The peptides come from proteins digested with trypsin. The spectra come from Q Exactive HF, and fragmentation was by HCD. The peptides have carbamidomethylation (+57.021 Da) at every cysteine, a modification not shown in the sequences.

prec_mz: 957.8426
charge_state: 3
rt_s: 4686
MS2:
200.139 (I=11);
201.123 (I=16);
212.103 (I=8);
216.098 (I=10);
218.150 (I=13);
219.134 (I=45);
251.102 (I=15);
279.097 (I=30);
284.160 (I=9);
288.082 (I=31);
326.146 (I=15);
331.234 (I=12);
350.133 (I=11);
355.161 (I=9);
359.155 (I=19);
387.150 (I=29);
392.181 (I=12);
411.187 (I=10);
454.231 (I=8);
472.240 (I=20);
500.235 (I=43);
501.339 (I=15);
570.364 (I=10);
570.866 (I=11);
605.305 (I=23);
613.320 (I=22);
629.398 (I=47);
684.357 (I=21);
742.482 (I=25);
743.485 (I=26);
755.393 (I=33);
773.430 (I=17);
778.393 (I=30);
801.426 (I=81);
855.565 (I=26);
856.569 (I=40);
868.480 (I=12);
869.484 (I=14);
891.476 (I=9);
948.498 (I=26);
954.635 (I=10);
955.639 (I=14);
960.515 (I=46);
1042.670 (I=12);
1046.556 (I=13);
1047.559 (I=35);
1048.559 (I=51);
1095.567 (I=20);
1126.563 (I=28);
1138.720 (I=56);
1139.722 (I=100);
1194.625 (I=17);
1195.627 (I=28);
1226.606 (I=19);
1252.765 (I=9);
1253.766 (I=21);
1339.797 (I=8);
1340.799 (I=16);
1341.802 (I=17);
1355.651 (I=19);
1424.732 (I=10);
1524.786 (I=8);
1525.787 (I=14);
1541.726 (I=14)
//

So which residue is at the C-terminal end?
Lysine, K.

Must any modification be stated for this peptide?
Yes. Present: deamidation on N1.

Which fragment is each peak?
- 218.150: y(2)
- 331.234: y(3)
- 501.339: y(5)
- 629.398: y(7)
- 742.482: y(8)
- 855.565: y(9)
- 954.635: y(10)
- 1138.720: y(12)
- 1252.765: y(13)
- 1339.797: y(14)
- 288.082: b(3)
- 387.150: b(4)
- 500.235: b(5)
- 613.320: b(6)
- 684.357: b(7)
- 755.393: b(8)
- 868.480: b(9)
- 200.139: y(2)-H2O
- 201.123: y(2)-NH3
- 359.155: a(4)
- 472.240: a(5)
- 284.160: PSV internal

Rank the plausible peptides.
N[Deamidated]GDVLIAAITSCTNTSNPSVLLGAGLLAK - 0.95

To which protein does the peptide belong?
Aconitate hydratase (acnA, Q0K8F1), residues 425 to 453.